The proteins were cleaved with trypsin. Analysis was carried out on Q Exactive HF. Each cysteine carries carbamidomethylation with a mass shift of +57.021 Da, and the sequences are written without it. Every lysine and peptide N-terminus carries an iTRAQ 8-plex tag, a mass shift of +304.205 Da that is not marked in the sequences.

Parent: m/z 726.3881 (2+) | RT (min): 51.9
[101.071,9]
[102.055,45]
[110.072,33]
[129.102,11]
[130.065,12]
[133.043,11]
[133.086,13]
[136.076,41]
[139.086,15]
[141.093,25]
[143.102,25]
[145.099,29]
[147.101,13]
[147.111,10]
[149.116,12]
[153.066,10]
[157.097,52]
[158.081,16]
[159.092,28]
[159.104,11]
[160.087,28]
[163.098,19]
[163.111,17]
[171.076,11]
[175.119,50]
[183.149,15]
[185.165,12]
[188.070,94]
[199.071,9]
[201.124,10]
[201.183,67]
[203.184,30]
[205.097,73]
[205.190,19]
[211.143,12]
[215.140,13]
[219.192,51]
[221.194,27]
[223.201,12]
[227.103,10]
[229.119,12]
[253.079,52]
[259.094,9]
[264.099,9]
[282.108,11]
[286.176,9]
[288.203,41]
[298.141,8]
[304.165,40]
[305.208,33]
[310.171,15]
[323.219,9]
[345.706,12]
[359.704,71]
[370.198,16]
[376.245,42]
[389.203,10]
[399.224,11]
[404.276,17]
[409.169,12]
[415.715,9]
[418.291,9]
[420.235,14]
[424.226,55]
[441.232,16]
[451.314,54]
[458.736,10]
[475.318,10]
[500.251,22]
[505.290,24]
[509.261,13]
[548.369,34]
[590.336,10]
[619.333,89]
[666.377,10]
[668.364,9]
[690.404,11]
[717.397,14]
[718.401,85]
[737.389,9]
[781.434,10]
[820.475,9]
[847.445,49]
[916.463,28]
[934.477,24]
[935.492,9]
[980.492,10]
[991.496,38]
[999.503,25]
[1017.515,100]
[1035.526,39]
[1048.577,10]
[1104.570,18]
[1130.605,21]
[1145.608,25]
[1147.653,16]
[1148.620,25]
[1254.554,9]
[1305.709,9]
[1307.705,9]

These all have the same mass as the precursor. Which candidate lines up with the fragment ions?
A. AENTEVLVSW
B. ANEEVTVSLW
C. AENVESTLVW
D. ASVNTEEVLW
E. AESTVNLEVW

C (AENVESTLVW). b and y ions matched in the spectrum: 4 for A, 4 for B, 10 for C, 3 for D and 5 for E.

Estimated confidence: very high
Identified fragments: 102.055: immonium E, 159.092: immonium W, 205.097: y1+, 304.165: y2+, 376.245: b1+, 505.290: b2+, 619.333: b3+, 690.404: a4+, 718.401: b4+, 847.445: b5+, 916.463: b6-H2O+, 934.477: b6+, 1017.515: b7-H2O+, 1035.526: b7+, 1130.605: b8-H2O+, 1148.620: b8+